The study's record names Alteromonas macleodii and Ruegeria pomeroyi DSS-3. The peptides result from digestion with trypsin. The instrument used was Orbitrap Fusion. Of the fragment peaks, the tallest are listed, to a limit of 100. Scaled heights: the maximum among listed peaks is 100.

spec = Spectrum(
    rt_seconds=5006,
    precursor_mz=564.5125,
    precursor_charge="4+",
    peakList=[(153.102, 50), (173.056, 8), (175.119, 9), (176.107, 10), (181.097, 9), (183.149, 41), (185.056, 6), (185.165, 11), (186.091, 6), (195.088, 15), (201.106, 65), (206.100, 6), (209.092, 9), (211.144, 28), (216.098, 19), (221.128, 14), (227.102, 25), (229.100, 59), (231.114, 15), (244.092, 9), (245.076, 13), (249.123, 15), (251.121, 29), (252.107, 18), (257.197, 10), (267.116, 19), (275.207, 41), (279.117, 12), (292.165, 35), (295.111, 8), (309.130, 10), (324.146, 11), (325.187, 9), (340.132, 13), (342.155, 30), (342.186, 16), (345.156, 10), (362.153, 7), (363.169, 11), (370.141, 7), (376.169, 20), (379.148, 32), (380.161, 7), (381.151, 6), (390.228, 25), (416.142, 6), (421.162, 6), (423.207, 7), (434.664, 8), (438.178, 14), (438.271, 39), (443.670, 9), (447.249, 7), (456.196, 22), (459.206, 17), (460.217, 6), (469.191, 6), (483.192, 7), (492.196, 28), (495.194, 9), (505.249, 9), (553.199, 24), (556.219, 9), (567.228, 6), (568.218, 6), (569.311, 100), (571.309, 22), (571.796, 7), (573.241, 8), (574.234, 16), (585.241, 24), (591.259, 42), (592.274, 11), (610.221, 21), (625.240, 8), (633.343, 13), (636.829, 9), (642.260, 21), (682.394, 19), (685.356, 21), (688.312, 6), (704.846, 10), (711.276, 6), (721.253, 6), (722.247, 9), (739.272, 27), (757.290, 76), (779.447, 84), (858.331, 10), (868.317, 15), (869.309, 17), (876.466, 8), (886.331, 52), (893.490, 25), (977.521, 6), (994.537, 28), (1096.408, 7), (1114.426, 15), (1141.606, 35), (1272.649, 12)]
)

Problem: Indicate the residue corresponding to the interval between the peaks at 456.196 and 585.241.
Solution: Delta = 129.045; match: glutamate (E) (residue mass 129.043).

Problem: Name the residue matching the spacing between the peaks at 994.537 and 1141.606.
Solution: Measured gap 147.069 versus residue mass 147.068: a match to phenylalanine (F).

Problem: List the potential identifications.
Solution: FGHNEGDEPMFTNPIMYKK
Confidence: 99%
Close rivals: none found

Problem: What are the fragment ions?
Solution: 173.056 int(GD); 183.149 int(PI-CO); 195.088 int(GH); 201.106 int(PM-CO); 209.092 int(EP-H2O); 211.144 int(PI); 216.098 int(TN); 221.128 int(FT-CO); 227.102 int(EP); 229.100 int(PM); 231.114 int(FT-H2O); 244.092 int(NE); 245.076 int(DE); 249.123 int(FT); 251.121 int(MF-CO); 252.107 int(HN); 257.197 y2-H2O; 267.116 int(MY-CO); 275.207 y2; 279.117 int(MF); 292.165 int(YK); 295.111 int(MY); 309.130 int(GHN); 324.146 b3-H2O; 325.187 int(NPI); 342.155 b3; 342.186 int(PIM); 345.156 int(FTN-H2O); 362.153 int(MFT-H2O); 363.169 int(FTN); 370.141 b7-H2O++; 376.169 int(PMF); 379.148 b7++; 380.161 int(MFT); 381.151 int(HNE); 390.228 y6++; 416.142 int(NEGD); 423.207 int(MYK); 434.664 b8-H2O++; 438.271 y3; 443.670 b8++; 447.249 y7++; 456.196 b4; 460.217 int(FTNP); 483.192 b9-H2O++; 492.196 b9++; 505.249 int(PIMY); 567.228 b5-H2O; 568.218 b5-NH3; 569.311 y4; 571.309 y9++; 585.241 b5; 591.259 int(PMFTN); 625.240 b6-NH3; 633.343 int(PIMYK); 636.829 y10++; 642.260 b6; 682.394 y5; 685.356 y11++; 688.312 int(PMFTNP); 739.272 b7-H2O; 757.290 b7; 779.447 y6; 858.331 a8; 868.317 b8-H2O; 869.309 b8-NH3; 876.466 y7-NH3; 886.331 b8; 893.490 y7; 977.521 y8-NH3; 994.537 y8; 1096.408 b10-H2O; 1114.426 b10; 1141.606 y9; 1272.649 y10

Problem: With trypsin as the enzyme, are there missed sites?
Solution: n = 1; after K18.